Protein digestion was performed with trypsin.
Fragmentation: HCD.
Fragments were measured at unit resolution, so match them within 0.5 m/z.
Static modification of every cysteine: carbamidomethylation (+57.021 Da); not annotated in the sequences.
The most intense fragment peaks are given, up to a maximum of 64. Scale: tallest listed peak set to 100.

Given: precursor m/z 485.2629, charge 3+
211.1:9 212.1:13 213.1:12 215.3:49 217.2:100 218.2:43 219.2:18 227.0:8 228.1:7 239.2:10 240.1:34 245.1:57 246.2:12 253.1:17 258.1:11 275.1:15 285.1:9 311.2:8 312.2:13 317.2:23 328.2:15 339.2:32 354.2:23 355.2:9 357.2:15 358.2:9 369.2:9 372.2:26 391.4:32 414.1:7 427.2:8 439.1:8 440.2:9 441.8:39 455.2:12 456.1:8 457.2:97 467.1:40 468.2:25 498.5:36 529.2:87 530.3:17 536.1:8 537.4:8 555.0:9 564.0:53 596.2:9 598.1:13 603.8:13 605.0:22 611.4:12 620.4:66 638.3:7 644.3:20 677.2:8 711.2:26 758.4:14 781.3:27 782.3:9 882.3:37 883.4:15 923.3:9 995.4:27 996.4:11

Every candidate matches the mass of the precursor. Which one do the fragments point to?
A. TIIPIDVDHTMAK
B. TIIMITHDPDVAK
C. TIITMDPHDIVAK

B: TIIMITHDPDVAK.

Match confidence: confident
Marked peaks: 317.2 is y3, 529.2 is y5, 644.3 is y6, 781.3 is y7, 391.4 is y7++, 882.3 is y8, 441.8 is y8++, 995.4 is y9, 498.5 is y9++, 564.0 is y10++, 620.4 is y11++, 328.2 is b3, 530.3 is y5 13C, 782.3 is y7 13C, 883.4 is y8 13C, 996.4 is y9 13C